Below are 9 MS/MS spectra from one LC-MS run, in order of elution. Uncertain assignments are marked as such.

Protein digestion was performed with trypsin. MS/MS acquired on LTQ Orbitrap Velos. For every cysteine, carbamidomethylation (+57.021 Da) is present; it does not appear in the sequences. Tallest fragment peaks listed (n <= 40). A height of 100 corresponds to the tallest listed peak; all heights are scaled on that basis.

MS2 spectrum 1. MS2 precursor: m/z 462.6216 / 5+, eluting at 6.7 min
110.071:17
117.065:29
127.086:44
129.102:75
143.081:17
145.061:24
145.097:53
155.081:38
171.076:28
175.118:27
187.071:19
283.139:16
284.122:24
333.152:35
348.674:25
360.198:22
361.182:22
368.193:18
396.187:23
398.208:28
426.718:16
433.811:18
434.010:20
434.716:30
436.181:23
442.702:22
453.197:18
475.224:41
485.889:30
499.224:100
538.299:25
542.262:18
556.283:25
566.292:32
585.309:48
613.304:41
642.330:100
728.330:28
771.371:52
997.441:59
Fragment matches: 175.118 (y1); 361.182 (y3); 475.224 (y4); 442.702 (y9²⁺); 997.441 (y10); 499.224 (y10²⁺); 333.152 (y10³⁺); 728.330 (y15²⁺); 485.889 (y15³⁺); 433.811 (y22⁵⁺); 145.061 (b2); 117.065 (a2); 284.122 (internal P(ox)GP(ox)); 110.071 (imm(H)); 434.010 (y22⁵⁺ iso1)
Shortlist:
- GSP(ox)GP(ox)QGIKGESGKP(ox)GASGHNGER	0.35
Neutral mass: 2308.072 Da

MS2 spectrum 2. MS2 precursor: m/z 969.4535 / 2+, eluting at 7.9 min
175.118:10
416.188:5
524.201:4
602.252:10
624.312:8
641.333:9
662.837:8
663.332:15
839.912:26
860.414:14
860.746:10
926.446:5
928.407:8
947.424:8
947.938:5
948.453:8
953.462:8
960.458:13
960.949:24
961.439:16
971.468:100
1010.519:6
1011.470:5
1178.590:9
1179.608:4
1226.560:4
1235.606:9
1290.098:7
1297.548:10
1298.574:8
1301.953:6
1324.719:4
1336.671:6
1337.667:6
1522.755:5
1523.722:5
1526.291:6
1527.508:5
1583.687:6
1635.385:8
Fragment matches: 175.118 (y1); 641.333 (y7); 953.462 (y11); 1010.519 (y12); 1178.590 (y14); 1235.606 (y15); 1336.671 (y16); 839.912 (y19²⁺); 416.188 (b4); 602.252 (b6); 928.407 (b10); 1226.560 (b14); 624.312 (y7-NH3); 960.458 (precursor-H2O²⁺); 960.949 (precursor-NH3²⁺); 1337.667 (y16 iso1)
Shortlist:
- SGDRGETGPAGPSGAP(ox)GPAGAR	0.35
Neutral mass: 1936.892 Da

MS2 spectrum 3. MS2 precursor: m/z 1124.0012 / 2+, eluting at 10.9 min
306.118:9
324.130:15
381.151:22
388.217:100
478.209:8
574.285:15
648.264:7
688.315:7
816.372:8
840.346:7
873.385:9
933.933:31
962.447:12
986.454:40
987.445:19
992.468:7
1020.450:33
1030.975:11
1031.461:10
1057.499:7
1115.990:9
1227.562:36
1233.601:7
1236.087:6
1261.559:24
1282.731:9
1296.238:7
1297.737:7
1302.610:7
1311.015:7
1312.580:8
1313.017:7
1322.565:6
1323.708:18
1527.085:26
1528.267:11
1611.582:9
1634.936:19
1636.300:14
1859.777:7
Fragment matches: 388.217 (y4); 574.285 (y6); 688.315 (y7); 986.454 (y10); 1057.499 (y11); 1227.562 (y13); 933.933 (y20²⁺); 962.447 (y21²⁺); 1030.975 (y22²⁺); 324.130 (b3); 381.151 (b4); 478.209 (b5); 648.264 (b7); 816.372 (b9); 873.385 (b10); 1020.450 (b11); 1261.559 (b14); 1859.777 (b20); 306.118 (b3-H2O)
Shortlist:
- GEHGPP(ox)GPAGFP(ox)GAP(ox)GQNGEP(ox)GAK	0.70
Neutral mass: 2245.988 Da

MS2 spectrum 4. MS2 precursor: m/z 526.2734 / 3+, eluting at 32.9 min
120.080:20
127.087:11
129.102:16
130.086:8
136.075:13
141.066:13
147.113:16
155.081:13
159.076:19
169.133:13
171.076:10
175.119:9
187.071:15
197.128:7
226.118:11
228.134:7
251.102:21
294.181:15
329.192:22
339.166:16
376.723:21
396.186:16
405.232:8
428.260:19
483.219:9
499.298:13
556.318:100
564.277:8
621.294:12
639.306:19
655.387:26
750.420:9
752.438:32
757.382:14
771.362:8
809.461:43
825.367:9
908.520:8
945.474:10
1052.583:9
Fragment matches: 175.119 (y1); 329.192 (y3); 428.260 (y4); 499.298 (y5); 556.318 (y6); 655.387 (y7); 752.438 (y8); 376.723 (y8²⁺); 809.461 (y9); 405.232 (y9²⁺); 908.520 (y10); 1052.583 (y12); 187.071 (b2); 825.367 (b10); 159.076 (a2); 127.087 (internal GP-CO); 155.081 (internal GP); 169.133 (internal PV-CO); 171.076 (internal P(ox)G); 197.128 (internal PV); 226.118 (internal GPA); 228.134 (internal VGA); 339.166 (internal P(ox)GPA); 396.186 (internal P(ox)GPAG); 483.219 (internal P(ox)GPAGS)
Shortlist:
- GEP(ox)GPAGSVGPVGAVGPR	0.65
- GEPGP(ox)AGSVGPVGAVGPR	0.05
Positional isomers that this scan does not fully resolve.
Neutral mass: 1575.798 Da

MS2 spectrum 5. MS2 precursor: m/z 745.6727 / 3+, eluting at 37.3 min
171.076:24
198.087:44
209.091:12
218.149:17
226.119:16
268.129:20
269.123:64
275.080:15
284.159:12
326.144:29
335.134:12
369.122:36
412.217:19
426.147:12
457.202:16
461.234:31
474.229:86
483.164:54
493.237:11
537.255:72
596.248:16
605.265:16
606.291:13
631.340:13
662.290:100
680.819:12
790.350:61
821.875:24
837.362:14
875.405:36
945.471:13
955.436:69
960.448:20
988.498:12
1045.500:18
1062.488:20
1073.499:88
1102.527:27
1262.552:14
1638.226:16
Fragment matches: 474.229 (y4); 605.265 (y5); 662.290 (y6); 790.350 (y7); 960.448 (y9); 1073.499 (y10); 537.255 (y10²⁺); 457.202 (y4-NH3); 268.129 (internal GPP(ox)); 284.159 (internal P(ox)GL); 412.217 (internal P(ox)GLQ)
Shortlist:
- GAAGP(ox)DGPP(ox)GAQGPP(ox)GLQGMP(ox)GER	0.10
- GAAGPDGP(ox)P(ox)GAQGPP(ox)GLQGMP(ox)GER	0.10
- GAAGPDGPP(ox)GAQGP(ox)P(ox)GLQGMP(ox)GER	0.10
Positional isomers that this scan does not fully resolve.
Neutral mass: 2233.996 Da

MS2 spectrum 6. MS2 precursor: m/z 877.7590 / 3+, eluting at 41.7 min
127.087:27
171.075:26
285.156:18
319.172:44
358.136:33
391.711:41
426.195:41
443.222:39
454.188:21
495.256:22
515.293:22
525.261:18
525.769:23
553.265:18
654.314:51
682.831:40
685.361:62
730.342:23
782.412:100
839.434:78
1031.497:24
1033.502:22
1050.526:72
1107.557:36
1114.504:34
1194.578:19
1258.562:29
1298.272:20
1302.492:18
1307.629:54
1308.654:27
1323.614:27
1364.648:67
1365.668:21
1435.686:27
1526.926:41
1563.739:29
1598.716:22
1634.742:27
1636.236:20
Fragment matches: 319.172 (y3); 515.293 (y5); 685.361 (y7); 782.412 (y8); 391.711 (y8²⁺); 839.434 (y9); 1050.526 (y11); 525.769 (y11²⁺); 1107.557 (y12); 1194.578 (y13); 1307.629 (y14); 654.314 (y14²⁺); 1364.648 (y15); 682.831 (y15²⁺); 1435.686 (y16); 1563.739 (y18); 1031.497 (y24²⁺); 358.136 (b4); 1033.502 (y11-NH3); 454.188 (b5-NH3); 553.265 (b6-NH3); 171.075 (internal GP(ox)); 285.156 (internal NGI)
Shortlist:
- GENGIVGPTGSVGAAGP(ox)SGPNGPP(ox)GPVGSR	0.40
Neutral mass: 2630.255 Da

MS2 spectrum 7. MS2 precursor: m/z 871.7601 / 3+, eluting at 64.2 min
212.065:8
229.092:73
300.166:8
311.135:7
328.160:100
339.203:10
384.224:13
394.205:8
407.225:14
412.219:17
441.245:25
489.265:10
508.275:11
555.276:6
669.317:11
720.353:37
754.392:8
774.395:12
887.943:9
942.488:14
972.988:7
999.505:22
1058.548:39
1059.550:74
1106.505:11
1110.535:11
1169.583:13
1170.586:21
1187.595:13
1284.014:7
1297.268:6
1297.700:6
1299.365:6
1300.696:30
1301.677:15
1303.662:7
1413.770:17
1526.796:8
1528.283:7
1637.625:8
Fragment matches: 489.265 (y5); 774.395 (y8); 942.488 (y10); 999.505 (y11); 754.392 (y16²⁺); 887.943 (y19²⁺); 972.988 (y21²⁺); 412.219 (b5); 669.317 (b8); 1106.505 (b13); 1110.535 (y12-NH3); 555.276 (y12-H2O²⁺); 394.205 (b5-H2O); 384.224 (a5); 339.203 (internal PAGL)
Shortlist:
- GPSGLP(ox)GSP(ox)GPP(ox)GPP(ox)GIQGPAGLDGLDGK	0.35
Neutral mass: 2612.258 Da

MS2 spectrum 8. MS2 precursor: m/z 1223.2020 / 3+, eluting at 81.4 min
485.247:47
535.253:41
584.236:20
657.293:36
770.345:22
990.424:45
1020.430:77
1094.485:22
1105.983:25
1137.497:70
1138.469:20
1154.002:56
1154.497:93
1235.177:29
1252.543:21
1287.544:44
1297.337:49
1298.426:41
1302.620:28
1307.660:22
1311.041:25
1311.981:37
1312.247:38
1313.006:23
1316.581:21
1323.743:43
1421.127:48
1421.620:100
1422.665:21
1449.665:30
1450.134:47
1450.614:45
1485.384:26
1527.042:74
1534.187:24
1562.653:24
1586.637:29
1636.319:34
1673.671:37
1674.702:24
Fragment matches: 485.247 (y3); 657.293 (y5); 990.424 (y8); 1137.497 (y9); 1252.543 (y10); 1586.637 (y14); 1673.671 (y15); 1020.430 (y19²⁺); 1154.002 (y22²⁺); 1287.544 (y25²⁺); 1421.127 (y28²⁺); 1449.665 (y29²⁺); 770.345 (b9); 1094.485 (b13); 584.236 (b7-H2O); 1154.497 (y22²⁺ iso1); 1421.620 (y28²⁺ iso1)
Shortlist:
- GSQGSQGPAGPP(ox)GPP(ox)GPP(ox)GPP(ox)GVSGGGYDFGFEGDFYR	0.30
Neutral mass: 3666.584 Da

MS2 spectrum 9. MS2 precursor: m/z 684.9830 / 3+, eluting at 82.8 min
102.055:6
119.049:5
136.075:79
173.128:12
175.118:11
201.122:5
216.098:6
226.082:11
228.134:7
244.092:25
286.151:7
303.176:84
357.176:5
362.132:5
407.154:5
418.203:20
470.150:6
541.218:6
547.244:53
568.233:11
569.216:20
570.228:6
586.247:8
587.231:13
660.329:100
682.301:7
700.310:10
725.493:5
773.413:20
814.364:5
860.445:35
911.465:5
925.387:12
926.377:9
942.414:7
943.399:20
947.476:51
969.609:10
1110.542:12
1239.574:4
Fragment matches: 175.118 (y1); 303.176 (y2); 418.203 (y3); 547.244 (y4); 660.329 (y5); 773.413 (y6); 860.445 (y7); 947.476 (y8); 1110.542 (y9); 1239.574 (y10); 244.092 (b2); 587.231 (b5); 700.310 (b6); 943.399 (b8); 286.151 (y2-NH3); 226.082 (b2-H2O); 470.150 (b4-H2O); 569.216 (b5-H2O); 682.301 (b6-H2O); 925.387 (b8-H2O); 926.377 (b8-NH3); 102.055 (a1); 216.098 (a2); 173.128 (internal SI-CO); 201.122 (internal SI); 228.134 (internal IN); 357.176 (internal INE); 407.154 (internal NEY); 136.075 (imm(Y))
Shortlist:
- ENEN(deam)VINEYSSILEDQR	0.95
Monoisotopic mass: 2051.9284 Da | Matched intensity: 90% | Neutral mass: 2051.927 Da